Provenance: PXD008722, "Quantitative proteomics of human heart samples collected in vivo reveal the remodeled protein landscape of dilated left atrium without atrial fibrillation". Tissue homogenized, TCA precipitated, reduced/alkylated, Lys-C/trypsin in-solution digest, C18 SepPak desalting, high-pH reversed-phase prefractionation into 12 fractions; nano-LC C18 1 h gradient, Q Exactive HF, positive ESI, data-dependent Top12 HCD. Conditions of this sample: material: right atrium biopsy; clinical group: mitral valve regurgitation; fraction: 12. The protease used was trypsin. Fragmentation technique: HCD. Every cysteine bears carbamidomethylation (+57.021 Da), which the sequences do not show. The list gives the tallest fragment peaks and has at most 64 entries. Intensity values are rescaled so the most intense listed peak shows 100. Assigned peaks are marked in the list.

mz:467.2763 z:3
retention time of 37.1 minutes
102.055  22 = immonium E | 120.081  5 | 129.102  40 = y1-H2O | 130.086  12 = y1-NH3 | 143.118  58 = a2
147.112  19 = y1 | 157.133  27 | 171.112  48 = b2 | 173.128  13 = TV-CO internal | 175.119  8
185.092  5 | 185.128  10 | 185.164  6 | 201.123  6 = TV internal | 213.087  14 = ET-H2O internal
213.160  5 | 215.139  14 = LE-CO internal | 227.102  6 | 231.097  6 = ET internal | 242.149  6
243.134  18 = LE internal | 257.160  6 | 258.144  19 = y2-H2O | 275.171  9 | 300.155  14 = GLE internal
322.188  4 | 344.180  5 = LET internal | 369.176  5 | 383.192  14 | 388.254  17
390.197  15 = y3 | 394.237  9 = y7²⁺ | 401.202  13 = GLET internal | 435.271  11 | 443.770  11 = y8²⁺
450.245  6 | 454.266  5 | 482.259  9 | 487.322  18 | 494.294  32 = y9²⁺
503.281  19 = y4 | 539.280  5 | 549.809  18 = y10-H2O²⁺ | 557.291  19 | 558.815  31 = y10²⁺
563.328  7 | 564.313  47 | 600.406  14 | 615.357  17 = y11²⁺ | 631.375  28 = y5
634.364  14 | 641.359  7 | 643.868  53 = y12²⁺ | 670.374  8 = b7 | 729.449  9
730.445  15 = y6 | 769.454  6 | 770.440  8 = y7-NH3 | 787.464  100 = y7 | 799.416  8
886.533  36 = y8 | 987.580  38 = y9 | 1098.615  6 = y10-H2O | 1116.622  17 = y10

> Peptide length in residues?
13 residues long.

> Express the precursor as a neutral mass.
1398.807 Da, which is the difference m/z − 1.00728 multiplied by 3.

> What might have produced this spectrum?
IGLETVGVKINEK - firm

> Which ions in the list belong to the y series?
y1, y3, y4, y5, y6, y7, y8, y9, y10, y11 and y12.

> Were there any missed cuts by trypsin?
1 (after K9).

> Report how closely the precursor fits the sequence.
Theory gives m/z 467.2767; the error is then -0.8 ppm.

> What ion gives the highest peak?
Peak at m/z 787.464, assigned y7: the last 7 residues (GVKINEK), charge 1+.